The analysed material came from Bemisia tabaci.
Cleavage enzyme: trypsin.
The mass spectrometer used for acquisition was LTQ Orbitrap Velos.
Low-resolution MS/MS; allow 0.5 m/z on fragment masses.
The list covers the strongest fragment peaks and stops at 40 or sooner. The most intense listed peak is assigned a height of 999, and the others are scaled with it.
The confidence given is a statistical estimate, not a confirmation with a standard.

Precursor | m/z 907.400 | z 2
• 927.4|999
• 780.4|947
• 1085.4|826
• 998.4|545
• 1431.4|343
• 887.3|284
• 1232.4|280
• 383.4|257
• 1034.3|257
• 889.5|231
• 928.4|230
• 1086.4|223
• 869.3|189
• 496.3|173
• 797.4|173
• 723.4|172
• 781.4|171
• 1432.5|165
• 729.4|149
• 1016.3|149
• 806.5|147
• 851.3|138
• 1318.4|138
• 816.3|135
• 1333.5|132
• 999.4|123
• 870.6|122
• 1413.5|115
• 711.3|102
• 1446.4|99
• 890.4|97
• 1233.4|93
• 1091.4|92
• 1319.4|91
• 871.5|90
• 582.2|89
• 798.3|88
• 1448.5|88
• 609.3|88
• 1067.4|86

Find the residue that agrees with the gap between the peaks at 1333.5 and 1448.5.
The two peaks differ by 115.0; this matches aspartate (D), residue mass 115.0.

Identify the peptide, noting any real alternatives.
AMYDTFSAFGNILSC(mmts)K, probability 99%

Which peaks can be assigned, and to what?
496.3: y4+, 582.2: b5+, 609.3: y5+, 711.3: b6-H2O+, 723.4: y6+, 729.4: b6+, 780.4: y7+, 781.4: y7+ M+1, 806.5: y14++, 816.3: b7+, 869.3: b8-H2O+, 887.3: b8+, 927.4: y8+, 928.4: y8+ M+1, 998.4: y9+, 999.4: y9+ M+1, 1016.3: b9-H2O+, 1034.3: b9+, 1067.4: y10-H2O+, 1085.4: y10+, 1086.4: y10+ M+1, 1091.4: b10+, 1232.4: y11+, 1233.4: y11+ M+1, 1318.4: b12+, 1319.4: b12+ M+1, 1333.5: y12+, 1413.5: b13-H2O+, 1431.4: b13+, 1432.5: b13+ M+1, 1448.5: y13+

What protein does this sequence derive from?
Polyadenylate-binding protein (BEMITA_LOCUS9316, A0A9P0F645), residues 116 to 131.

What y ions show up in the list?
y4, y5, y6, y7, y8, y9, y10, y11, y12, y13 and y14.